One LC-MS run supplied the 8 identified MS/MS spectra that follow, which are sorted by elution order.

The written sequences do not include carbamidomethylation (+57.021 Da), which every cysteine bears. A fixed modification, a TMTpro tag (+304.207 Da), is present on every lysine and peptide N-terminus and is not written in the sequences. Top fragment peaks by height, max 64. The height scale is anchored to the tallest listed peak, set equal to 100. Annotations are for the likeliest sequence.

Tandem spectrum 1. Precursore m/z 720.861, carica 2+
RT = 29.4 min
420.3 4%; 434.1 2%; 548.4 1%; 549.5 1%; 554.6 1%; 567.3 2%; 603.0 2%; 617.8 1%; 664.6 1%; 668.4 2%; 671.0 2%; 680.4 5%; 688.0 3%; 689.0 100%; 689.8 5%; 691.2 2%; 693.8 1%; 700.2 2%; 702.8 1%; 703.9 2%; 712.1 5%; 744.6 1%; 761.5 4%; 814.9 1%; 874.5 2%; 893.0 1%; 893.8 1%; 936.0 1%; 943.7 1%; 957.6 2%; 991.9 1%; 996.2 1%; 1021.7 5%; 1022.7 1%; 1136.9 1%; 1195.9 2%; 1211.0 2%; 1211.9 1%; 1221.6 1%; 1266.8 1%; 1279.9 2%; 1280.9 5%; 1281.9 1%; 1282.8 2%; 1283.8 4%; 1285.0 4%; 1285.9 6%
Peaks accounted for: 761.5 -> y6; 1021.7 -> y8 +M[Oxidation]I; 420.3 -> b1 +D; 680.4 -> b3 +M[Oxidation]I; 712.1 -> p-H2O²⁺; 1022.7 -> y8 M+1
Best match: DM[Oxidation]IPTEMQR
Posterior probability: 90%

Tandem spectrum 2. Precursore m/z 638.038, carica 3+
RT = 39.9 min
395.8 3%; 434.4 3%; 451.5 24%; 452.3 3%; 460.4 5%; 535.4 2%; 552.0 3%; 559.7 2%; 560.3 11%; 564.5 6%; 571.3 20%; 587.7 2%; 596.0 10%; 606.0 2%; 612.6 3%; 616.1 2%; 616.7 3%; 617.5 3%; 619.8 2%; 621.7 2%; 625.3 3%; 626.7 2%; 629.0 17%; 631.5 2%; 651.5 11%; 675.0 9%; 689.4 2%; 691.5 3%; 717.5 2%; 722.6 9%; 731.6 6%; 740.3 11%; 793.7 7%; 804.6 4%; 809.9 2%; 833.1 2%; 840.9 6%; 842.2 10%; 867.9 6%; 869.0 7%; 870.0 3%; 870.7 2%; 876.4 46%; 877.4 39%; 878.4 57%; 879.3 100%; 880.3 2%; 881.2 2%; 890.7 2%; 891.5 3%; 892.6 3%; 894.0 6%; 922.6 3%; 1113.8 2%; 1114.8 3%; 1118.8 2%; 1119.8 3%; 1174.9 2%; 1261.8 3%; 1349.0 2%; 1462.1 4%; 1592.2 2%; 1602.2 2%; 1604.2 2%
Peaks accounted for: 451.5 -> y1 +K; 564.5 -> y2 +I; 651.5 -> y3 +S; 722.6 -> y4 +A; 793.7 -> y5 +A; 922.6 -> y6 +E; 740.3 -> y11²⁺; 395.8 -> b4²⁺; 1119.8 -> b7 +EAE; 560.3 -> b7²⁺; 596.0 -> b8²⁺ +A; 1261.8 -> b9 +A; 675.0 -> b10²⁺ +S; 452.3 -> y1 M+1
Best match: ETVREAEAASIK
Posterior probability: 99%

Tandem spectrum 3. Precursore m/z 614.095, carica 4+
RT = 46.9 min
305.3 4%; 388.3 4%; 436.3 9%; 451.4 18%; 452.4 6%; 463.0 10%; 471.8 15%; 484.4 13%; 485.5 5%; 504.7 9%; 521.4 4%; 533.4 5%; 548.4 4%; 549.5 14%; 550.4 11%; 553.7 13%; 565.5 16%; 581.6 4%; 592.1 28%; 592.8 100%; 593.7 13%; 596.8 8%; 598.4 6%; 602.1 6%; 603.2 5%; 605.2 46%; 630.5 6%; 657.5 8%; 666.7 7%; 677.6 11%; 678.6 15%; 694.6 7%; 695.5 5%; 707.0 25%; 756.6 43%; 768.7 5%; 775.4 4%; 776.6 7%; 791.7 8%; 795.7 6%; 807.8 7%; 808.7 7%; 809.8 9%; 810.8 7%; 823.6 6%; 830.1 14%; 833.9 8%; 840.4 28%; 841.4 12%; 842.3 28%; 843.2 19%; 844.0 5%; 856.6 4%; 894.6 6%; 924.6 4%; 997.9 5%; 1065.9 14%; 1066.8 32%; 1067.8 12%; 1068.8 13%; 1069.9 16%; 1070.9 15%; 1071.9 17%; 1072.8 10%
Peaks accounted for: 451.4 -> y1 +K; 565.5 -> y2 +N; 666.7 -> y3 +T; 471.8 -> y5²⁺ +M[Oxidation]E; 521.4 -> y6²⁺ +V; 808.7 -> y11²⁺; 484.4 -> b3²⁺ +KTE; 1068.8 -> b4 +T; 657.5 -> b6²⁺ +MN; 707.0 -> b7²⁺ +V; 756.6 -> b8²⁺ +V; 830.1 -> b9²⁺ +M[Oxidation]; 894.6 -> b10²⁺ +E; 548.4 -> y2-NH3; 924.6 -> y5-H2O; 452.4 -> y1 M+1
Best match: KTETMNVVM[Oxidation]ETNK
Posterior probability: 99%

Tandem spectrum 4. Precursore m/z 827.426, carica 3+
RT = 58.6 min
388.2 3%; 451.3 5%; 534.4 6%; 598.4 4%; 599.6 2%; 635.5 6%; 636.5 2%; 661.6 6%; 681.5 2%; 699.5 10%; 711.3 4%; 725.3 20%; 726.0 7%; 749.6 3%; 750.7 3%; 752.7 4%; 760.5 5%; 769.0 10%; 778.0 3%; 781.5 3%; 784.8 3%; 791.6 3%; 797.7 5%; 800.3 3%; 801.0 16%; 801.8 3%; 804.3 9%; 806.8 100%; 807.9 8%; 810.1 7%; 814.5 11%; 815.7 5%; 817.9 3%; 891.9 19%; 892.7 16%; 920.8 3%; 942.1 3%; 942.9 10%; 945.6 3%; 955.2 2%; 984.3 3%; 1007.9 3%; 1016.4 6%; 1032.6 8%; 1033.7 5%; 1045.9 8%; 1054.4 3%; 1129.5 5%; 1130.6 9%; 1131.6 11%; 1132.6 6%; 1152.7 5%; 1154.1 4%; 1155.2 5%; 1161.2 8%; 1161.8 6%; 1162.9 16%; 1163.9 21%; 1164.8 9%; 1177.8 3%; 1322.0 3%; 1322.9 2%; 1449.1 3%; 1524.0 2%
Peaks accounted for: 451.3 -> y1 +K; 699.5 -> y3 +TM[Oxidation]; 814.5 -> y4 +D; 945.6 -> y5 +M; 1032.6 -> y6 +S; 725.3 -> b11²⁺; 891.9 -> b14²⁺ +SMD; 942.1 -> b15²⁺ +T; 681.5 -> y3-H2O; 815.7 -> y4 M+1; 1033.7 -> y6 M+1
Best match: GRPMVISSGMQSMDTM[Oxidation]K
Posterior probability: 99%

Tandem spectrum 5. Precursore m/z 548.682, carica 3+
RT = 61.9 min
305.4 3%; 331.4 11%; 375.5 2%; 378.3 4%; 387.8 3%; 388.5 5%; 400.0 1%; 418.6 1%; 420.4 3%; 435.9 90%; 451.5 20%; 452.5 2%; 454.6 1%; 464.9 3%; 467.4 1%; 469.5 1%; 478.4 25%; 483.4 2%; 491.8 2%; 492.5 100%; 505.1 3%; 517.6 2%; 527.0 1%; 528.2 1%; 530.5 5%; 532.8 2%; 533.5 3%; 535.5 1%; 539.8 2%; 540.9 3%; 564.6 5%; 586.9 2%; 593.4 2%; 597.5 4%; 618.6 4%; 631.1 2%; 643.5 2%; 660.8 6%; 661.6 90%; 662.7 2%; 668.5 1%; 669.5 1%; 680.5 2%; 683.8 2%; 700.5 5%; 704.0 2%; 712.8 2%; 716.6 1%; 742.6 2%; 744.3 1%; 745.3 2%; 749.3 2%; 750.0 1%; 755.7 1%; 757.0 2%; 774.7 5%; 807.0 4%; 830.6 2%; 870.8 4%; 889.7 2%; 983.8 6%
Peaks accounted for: 451.5 -> y1 +K; 661.6 -> y3 +PI; 331.4 -> y3²⁺; 774.7 -> y4 +I; 387.8 -> y4²⁺; 889.7 -> y5 +D; 517.6 -> b2 +IV; 618.6 -> b3 +T; 755.7 -> b4 +H; 870.8 -> b5 +D; 435.9 -> b5²⁺; 983.8 -> b6 +I; 492.5 -> b6²⁺; 452.5 -> y1 M+1; 662.7 -> y3 M+1
Best match: IVTHDIPIK
Posterior probability: 99%

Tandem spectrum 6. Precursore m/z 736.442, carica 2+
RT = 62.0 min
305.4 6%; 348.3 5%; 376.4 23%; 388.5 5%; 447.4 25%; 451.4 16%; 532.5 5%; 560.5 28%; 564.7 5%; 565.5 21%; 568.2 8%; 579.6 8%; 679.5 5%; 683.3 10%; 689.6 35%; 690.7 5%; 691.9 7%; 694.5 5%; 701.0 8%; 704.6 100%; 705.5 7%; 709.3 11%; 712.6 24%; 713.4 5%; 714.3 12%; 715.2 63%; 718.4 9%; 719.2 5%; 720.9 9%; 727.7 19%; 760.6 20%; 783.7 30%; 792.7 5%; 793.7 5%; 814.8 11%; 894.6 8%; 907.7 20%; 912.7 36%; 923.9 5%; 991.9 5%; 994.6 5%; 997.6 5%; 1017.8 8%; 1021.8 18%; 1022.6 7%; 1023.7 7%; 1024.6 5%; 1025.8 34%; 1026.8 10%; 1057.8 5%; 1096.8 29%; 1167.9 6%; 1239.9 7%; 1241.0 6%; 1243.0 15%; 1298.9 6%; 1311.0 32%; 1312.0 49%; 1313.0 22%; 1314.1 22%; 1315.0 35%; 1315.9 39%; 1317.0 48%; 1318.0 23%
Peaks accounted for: 451.4 -> y1 +K; 565.5 -> y2 +N; 712.6 -> y3 +F; 783.7 -> y4 +A; 912.7 -> y5 +E; 1025.8 -> y6 +I; 1096.8 -> y7 +A; 376.4 -> b1 +A; 447.4 -> b2 +A; 560.5 -> b3 +I; 689.6 -> b4 +E; 760.6 -> b5 +A; 907.7 -> b6 +F; 1021.8 -> b7 +N; 694.5 -> y3-H2O; 894.6 -> y5-H2O; 348.3 -> a1; 532.5 -> a3; 727.7 -> p-H2O²⁺; 690.7 -> b4 M+1; 1022.6 -> b7 M+1; 1026.8 -> y6 M+1
Best match: AAIEAFNK
Posterior probability: 99%

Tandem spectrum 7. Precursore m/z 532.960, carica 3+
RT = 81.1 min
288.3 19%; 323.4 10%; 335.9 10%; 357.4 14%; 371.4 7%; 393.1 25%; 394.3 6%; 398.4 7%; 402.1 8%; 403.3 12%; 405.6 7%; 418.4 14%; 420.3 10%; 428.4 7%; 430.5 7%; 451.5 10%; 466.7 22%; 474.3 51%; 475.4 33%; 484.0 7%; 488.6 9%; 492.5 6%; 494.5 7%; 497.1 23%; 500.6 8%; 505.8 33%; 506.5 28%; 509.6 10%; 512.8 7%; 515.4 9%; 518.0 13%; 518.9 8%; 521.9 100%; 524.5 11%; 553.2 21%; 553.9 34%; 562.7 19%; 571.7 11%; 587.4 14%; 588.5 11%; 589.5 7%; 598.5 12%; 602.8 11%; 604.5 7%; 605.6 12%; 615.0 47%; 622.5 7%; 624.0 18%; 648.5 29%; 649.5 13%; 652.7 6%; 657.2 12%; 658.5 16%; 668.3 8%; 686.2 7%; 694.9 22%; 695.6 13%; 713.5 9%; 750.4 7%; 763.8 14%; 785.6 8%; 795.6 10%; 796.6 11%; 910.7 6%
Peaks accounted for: 403.3 -> y3 +NNR; 474.3 -> y4 +A; 587.4 -> y5 +L; 402.1 -> y7²⁺ +NT; 648.5 -> b3 +ETL; 795.6 -> b4 +F; 505.8 -> b6²⁺ +NT; 562.7 -> b7²⁺ +L; 649.5 -> b3 M+1
Best match: ETLFNTLANNR
Posterior probability: 95%

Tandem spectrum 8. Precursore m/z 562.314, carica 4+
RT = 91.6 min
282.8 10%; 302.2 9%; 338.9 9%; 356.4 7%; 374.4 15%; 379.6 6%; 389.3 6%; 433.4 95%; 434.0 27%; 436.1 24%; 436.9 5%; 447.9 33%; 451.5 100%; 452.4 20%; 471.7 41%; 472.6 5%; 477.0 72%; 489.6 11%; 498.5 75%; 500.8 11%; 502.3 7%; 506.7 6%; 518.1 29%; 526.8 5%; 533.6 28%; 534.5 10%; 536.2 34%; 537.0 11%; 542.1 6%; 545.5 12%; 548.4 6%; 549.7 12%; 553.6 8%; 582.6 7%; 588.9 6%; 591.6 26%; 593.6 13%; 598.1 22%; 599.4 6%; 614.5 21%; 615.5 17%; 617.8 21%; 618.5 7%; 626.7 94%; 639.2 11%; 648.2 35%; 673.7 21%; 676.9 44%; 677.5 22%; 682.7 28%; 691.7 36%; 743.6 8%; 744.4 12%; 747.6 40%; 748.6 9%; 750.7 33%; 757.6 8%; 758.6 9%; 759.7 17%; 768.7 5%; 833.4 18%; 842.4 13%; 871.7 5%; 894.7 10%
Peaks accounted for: 451.5 -> y1 +K; 282.8 -> y2²⁺ +I; 356.4 -> y3²⁺ +M[Oxidation]; 477.0 -> y6²⁺ +SPG; 533.6 -> y7²⁺ +I; 598.1 -> y8²⁺ +E; 626.7 -> y9²⁺ +G; 676.9 -> y10²⁺ +T; 750.7 -> y11²⁺ +F; 871.7 -> y14²⁺ +NGA; 747.6 -> b5; 894.7 -> b6 +F; 648.2 -> b10²⁺; 691.7 -> b11²⁺ +S; 842.4 -> b14²⁺ +PGM[Oxidation]; 518.1 -> b8-H2O²⁺; 582.6 -> b9-H2O²⁺; 639.2 -> b10-H2O²⁺; 759.7 -> b13-H2O²⁺; 433.4 -> y1-H2O or y5²⁺; 591.6 -> b9²⁺ or a3; 452.4 -> y1 M+1; 748.6 -> b5 M+1
Best match: VTNGAFTGEISPGM[Oxidation]IK
Posterior probability: 99%

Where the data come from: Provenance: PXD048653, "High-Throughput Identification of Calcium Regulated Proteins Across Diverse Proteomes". Organism: Homo sapiens. Recorded for this sample: strain: HEK293T; material: cell lysate, soluble fraction after heating; treatment: thermal gradient 42-62 °C (PISA). The protease here was trypsin. Acquired on Orbitrap Eclipse with CID. Fragment tolerance: 0.5 m/z.